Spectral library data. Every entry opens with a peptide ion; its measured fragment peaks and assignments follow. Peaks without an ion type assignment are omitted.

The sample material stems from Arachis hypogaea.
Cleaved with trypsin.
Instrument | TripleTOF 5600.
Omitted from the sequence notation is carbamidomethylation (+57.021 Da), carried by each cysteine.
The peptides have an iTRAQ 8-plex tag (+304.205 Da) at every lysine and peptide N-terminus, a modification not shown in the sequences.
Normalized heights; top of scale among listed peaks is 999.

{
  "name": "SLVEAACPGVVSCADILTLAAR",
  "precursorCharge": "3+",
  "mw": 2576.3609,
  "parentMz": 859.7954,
  "mz_values": [127.086, 133.042, 155.080, 158.092, 175.118, 232.074, 246.155, 254.149, 300.165, 305.211, 315.113, 317.193, 347.104, 392.242, 430.277, 477.332, 487.312, 505.324, 531.323, 576.413, 604.393, 644.408, 733.436, 757.494, 804.475, 872.521, 875.515, 943.558, 1007.552, 1035.547, 1103.597, 1189.617, 1190.627, 1289.701, 1388.747],
  "intensity_values": [61, 232, 397, 58, 188, 61, 90, 297, 82, 68, 179, 113, 134, 300, 104, 127, 133, 460, 215, 56, 558, 282, 970, 478, 618, 258, 948, 201, 170, 595, 229, 80, 999, 433, 55],
  "annotation": ["internal PG-CO", "imm C(cam)", "internal PG", "y1-NH3", "y1", "internal AC", "y2", "internal PGV", "y3-NH3", "whole tag", "internal CPG", "y3", "internal CAD", "b1", "y4", "a2", "b2-H2O", "b2", "y5", "a3", "b3", "y6", "b4", "y7", "b5", "y8", "b6", "y9", "a7", "b7", "y10", "b9", "y11", "y12", "y13"]
}
Estimated probability: 0.99

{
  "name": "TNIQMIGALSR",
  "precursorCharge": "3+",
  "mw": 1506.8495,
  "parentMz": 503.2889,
  "mz_values": [104.053, 158.091, 175.118, 242.150, 245.126, 305.214, 358.208, 406.262, 446.273, 492.314, 520.299, 616.379, 633.376, 730.400, 747.420, 761.454, 858.445, 875.461, 875.491],
  "intensity_values": [96, 150, 299, 83, 332, 96, 107, 213, 104, 146, 999, 315, 187, 59, 332, 179, 63, 112, 104],
  "annotation": ["imm M", "y1-NH3", "y1", "internal IGA", "y2-NH3", "whole tag", "y3-NH3", "b1", "y4", "a2", "b2", "y6", "b3", "y7-NH3", "y7", "b4", "y8-NH3", "b5-NH3", "y8"]
}
Estimated probability: 0.99

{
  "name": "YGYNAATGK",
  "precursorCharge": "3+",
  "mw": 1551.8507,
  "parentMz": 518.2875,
  "mz_values": [136.075, 451.314, 468.278, 508.345, 525.300, 680.427, 688.369, 802.413, 873.429],
  "intensity_values": [975, 999, 708, 683, 603, 300, 418, 578, 330],
  "annotation": ["imm Y", "y1", "b1", "y2", "b2", "y4", "b3", "b4", "b5"]
}
Estimated probability: 0.99

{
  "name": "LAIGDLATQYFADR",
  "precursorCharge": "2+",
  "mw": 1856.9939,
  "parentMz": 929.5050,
  "mz_values": [136.074, 158.094, 175.119, 230.114, 286.141, 305.211, 344.159, 357.176, 390.294, 418.296, 461.331, 489.334, 491.230, 508.243, 574.426, 602.415, 654.281, 671.303, 774.471, 887.534, 900.420, 958.596, 971.449, 1084.526, 1199.578, 1256.599, 1369.670, 1440.698, 1857.995],
  "intensity_values": [62, 28, 327, 50, 73, 137, 37, 40, 89, 685, 35, 369, 31, 27, 40, 96, 28, 42, 182, 34, 27, 30, 63, 94, 48, 296, 106, 289, 999],
  "annotation": ["imm Y", "y1-NH3", "y1", "internal TQ", "internal IGD", "whole tag", "y3-NH3", "internal AIGD", "a1", "b1", "a2", "b2", "y4-NH3", "y4", "a3", "b3", "y5-NH3", "y5", "b5", "b6", "y7", "b7", "y8", "y9", "y10", "y11", "y12", "y13", "precursor"]
}
Estimated probability: 0.99